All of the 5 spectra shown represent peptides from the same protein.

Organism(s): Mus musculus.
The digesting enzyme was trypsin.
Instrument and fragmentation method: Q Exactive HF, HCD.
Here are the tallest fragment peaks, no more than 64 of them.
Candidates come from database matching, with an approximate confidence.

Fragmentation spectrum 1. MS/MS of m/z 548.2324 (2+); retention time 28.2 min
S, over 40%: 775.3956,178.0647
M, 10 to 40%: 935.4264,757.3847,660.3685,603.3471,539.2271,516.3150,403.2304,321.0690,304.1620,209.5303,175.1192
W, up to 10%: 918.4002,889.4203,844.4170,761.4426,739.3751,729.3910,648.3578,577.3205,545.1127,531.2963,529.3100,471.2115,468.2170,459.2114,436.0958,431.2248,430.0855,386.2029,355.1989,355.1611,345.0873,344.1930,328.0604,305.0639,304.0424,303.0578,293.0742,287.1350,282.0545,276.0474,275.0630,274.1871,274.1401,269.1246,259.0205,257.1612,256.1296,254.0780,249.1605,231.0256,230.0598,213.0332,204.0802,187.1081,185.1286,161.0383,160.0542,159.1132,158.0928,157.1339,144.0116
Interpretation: C[Carbamidomethyl]C[Carbamidomethyl]S[Formyl]GSLVER
Est. probability: 90%
Fragment annotation:
- y1 +R, 175.12
- y2 +E, 304.16
- y3 +V, 403.23
- y4 +L, 516.32
- y5 +S, 603.35
- y6 +G, 660.37
- y7 +S[Formyl], 775.40
- y8 +C[Carbamidomethyl], 935.43
- y8^2+, 468.22
- b2 +C[Carbamidomethyl]C[Carbamidomethyl], 321.07
- b3 +S[Formyl], 436.10
- y1-NH3, 158.09
- y2-NH3, 287.14
- y3-NH3, 386.20
- y7-H2O, 757.38
- y8-NH3, 918.40
- y8-H2O^2+, 459.21
- b2-H2O, 303.06
- a2, 293.07
- parent-H2O^2+, 539.23

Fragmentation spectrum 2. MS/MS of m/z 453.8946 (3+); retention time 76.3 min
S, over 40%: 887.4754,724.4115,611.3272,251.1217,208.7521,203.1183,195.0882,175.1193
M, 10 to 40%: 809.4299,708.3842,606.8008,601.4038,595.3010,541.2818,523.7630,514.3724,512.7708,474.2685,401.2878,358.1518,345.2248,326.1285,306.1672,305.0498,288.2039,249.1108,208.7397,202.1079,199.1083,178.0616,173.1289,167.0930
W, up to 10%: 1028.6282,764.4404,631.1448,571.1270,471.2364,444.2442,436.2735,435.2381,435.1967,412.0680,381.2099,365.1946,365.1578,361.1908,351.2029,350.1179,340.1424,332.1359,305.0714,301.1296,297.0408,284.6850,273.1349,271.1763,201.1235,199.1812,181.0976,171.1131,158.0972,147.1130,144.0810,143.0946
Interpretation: FMGHYLHEVAR
Est. probability: 99%
Fragment annotation:
- y1 +R, 175.12
- y3 +VA, 345.22
- y4 +E, 474.27
- y5 +H, 611.33
- y5^2+, 306.17
- y6 +L, 724.41
- y7 +Y, 887.48
- y7^2+, 444.24
- y8^2+ +H, 512.77
- y9^2+ +G, 541.28
- y9^3+, 361.19
- y10^2+ +M, 606.80
- y7-H2O^2+, 435.24
- a2, 251.12
- int MGH, 326.13
- int GHY, 358.15
- int GHYL, 471.24

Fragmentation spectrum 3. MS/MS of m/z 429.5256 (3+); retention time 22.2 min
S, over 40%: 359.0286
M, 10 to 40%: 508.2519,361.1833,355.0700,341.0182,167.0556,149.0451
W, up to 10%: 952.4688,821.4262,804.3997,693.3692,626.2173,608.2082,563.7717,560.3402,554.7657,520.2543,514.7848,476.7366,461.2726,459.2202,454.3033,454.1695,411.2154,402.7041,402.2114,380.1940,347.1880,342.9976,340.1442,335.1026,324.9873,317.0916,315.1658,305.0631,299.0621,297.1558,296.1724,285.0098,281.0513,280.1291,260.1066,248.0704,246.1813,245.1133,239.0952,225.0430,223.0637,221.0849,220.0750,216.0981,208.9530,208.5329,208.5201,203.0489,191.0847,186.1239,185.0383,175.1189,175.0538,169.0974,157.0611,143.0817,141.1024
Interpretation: C[Carbamidomethyl]SSMQK[Carbamidomethyl]FGER
Est. probability: 90%
Fragment annotation:
- y1 +R, 175.12
- y3 +GE, 361.18
- y4 +F, 508.25
- y5 +K[Carbamidomethyl], 693.37
- y5^2+, 347.19
- y6 +Q, 821.43
- y6^2+, 411.22
- y7 +M, 952.47
- y7^2+, 476.74
- y8^2+ +S, 520.25
- y9^2+ +S, 563.77
- b2 +C[Carbamidomethyl]S, 248.07
- b3 +S, 335.10
- y6-NH3, 804.40
- y6-H2O^2+, 402.21
- y6-NH3^2+, 402.70
- y9-H2O^2+, 554.77
- b3-H2O, 317.09
- a2, 220.08

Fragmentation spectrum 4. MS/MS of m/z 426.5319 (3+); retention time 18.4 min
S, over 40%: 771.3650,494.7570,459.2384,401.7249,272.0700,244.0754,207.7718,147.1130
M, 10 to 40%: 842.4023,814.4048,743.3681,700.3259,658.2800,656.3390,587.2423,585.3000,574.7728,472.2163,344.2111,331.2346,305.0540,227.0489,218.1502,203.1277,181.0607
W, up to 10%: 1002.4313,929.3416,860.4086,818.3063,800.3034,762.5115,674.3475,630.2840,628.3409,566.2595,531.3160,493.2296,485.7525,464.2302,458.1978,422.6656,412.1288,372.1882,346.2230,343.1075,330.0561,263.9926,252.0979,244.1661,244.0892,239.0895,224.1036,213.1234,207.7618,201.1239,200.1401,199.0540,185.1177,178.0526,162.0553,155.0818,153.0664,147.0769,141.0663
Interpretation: EC[Carbamidomethyl]ADDRAELAK
Est. probability: 99%
Fragment annotation:
- y1 +K, 147.11
- y2 +A, 218.15
- y3 +L, 331.23
- y5 +AE, 531.32
- y6^2+ +R, 344.21
- y7^2+ +D, 401.72
- y8^2+ +D, 459.24
- y9^2+ +A, 494.76
- y10^2+ +C[Carbamidomethyl], 574.77
- b7, 818.31
- y2-H2O, 200.14
- y2-NH3, 201.12
- y9-H2O^2+, 485.75
- y10-NH3^2+, 566.26
- b2-H2O, 272.07
- b3-H2O, 343.11
- b7-H2O, 800.30
- b8-H2O, 929.34
- int ADDR, 458.20
- int DRAE, 472.22

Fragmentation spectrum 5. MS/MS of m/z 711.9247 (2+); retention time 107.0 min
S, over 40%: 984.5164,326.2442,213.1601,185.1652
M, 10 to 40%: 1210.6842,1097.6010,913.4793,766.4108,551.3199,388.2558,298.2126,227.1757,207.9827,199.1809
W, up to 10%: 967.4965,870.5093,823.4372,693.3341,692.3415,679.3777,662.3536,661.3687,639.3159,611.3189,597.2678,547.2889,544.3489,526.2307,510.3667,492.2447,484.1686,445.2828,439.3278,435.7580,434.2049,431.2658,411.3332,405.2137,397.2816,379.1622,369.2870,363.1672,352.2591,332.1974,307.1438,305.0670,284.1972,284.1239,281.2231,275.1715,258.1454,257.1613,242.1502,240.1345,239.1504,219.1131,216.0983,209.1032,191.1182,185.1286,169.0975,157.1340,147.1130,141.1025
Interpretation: LVLIAFSQYLQK
Est. probability: 99%
Fragment annotation:
- y1 +K, 147.11
- y2 +Q, 275.17
- y3 +L, 388.26
- y4 +Y, 551.32
- y5 +Q, 679.38
- y6 +S, 766.41
- y7 +F, 913.48
- y8 +A, 984.52
- y9 +I, 1097.60
- y10 +L, 1210.68
- b2 +LV, 213.16
- b3 +L, 326.24
- b4 +I, 439.33
- b5 +A, 510.37
- y2-H2O, 257.16
- y2-NH3, 258.15
- y5-NH3, 662.35
- y8-NH3, 967.50
- a2, 185.17
- a4, 411.33
- int IA-CO, 157.13
- int IA, 185.13
- int AF-CO, 191.12
- int LI-CO, 199.18
- int SQ, 216.10
- int AF, 219.11
- int LI, 227.18
- int LQ, 242.15
- int LIA, 298.21
- int IAF, 332.20
- int FSQ, 363.17
- int SQY, 379.16
- int VLIA, 397.28
- int QYL, 405.21
- int AFSQ, 434.20
- int LIAF, 445.28
- int SQYL, 492.24
- int FSQY, 526.23

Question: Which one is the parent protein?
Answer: Albumin (Alb, P07724).

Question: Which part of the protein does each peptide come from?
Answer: LVLIAFSQYLQK (46-57), FMGHYLHEVAR (158-168), CSSMQKFGER (224-233), ECADDRAELAK (276-286), CCSGSLVER (500-508).

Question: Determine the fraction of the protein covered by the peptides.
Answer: Residue count: 53 covered of 608 total (9%).